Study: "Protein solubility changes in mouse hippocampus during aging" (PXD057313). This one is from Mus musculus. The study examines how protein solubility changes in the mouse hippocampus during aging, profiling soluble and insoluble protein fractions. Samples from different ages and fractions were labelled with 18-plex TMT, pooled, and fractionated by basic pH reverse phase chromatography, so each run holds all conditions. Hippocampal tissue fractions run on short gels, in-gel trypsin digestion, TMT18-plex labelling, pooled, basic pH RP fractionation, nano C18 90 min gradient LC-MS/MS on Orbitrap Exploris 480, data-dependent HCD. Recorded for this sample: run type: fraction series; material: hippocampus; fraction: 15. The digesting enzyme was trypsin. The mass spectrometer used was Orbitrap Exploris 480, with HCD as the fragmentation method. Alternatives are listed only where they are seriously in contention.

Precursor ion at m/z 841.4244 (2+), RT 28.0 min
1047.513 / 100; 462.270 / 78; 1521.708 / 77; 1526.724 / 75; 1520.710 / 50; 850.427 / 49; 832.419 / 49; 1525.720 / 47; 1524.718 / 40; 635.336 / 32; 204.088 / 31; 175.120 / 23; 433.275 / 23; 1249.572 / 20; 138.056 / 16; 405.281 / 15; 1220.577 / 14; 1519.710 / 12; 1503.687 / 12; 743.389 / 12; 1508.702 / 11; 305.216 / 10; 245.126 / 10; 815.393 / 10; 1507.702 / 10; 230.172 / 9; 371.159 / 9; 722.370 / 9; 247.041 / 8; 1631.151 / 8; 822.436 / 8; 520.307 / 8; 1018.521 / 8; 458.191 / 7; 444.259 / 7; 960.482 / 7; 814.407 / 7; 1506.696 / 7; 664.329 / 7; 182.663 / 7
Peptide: (+304.21)-QSDSQPASDSLSR (confidence 0.99)
Formula: C61[13C]7H113N19[15N]2O28
Calculated monoisotopic mass: 1680.8239 Da
Precursor error: +6.1 ppm
Share of listed intensity explained: 54%
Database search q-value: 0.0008
Organism: Mus musculus
Order taken from the database: P6-A7, S8-D9, S10-S12
Assigned peaks:
1047.513	y10
462.270	y4
850.427	b5
832.419	y8
635.336	b3
175.120	y1
433.275	b1
1249.572	y12
405.281	a1
1220.577	b9
305.216	tag ion
245.126	y2-NH3
815.393	y8-NH3
371.159	int(PASD)
722.370	b4
822.436	a5
520.307	b2
1018.521	b7
458.191	int(PASDS)
444.259	y4-H2O
960.482	y9
814.407	y8-H2O
664.329	y6